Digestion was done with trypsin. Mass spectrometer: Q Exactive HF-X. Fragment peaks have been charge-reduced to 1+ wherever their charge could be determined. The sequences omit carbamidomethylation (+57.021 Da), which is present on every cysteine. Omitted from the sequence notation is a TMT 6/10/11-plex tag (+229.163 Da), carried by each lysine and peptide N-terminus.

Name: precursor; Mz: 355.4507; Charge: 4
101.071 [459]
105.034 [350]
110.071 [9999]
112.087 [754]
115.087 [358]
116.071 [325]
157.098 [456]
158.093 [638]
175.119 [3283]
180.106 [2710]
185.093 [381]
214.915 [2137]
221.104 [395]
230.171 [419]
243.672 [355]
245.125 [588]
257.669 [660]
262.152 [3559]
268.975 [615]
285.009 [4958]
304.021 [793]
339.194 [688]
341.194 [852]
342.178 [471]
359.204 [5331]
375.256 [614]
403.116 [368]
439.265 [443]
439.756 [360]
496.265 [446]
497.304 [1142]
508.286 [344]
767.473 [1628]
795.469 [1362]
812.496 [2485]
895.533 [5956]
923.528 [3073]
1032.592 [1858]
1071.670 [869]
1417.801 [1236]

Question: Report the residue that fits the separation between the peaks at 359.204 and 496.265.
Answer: Subtraction gives 137.061, which matches the residue mass of histidine (H) (137.059).

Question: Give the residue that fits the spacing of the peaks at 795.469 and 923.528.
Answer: The residue mass of glutamine (Q) is 128.059, which matches the gap of 128.059.

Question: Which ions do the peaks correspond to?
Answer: y1+ +R = 175.119, y2+ +S = 262.152, y3+ +P = 359.204, y3++ = 180.106, y4+ +H = 496.265, b2++ +QR = 257.669, b5+ +PPS = 795.469, b6+ +Q = 923.528, y1-NH3+ = 158.093, y2-NH3+ = 245.125, y3-H2O+ = 341.194, y3-NH3+ = 342.178, b2-NH3+ = 497.304, a5+ = 767.473, a6+ = 895.533, int PS-CO = 157.098, int PS = 185.093, immonium Q = 101.071, immonium H = 110.071, immonium R-NH3 = 112.087, tag ion = 230.171

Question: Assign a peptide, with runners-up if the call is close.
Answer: QRPPSQHPSR
Assignment confidence: confident

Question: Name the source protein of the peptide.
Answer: BTB/POZ domain-containing protein 7 (BTBD7, Q9P203), residues 782 to 791.

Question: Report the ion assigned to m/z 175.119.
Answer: Ion: y1+. m/z: 175.119. Corresponds to the last residue (R), charge 1+.

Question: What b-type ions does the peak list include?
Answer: b2, b5 and b6.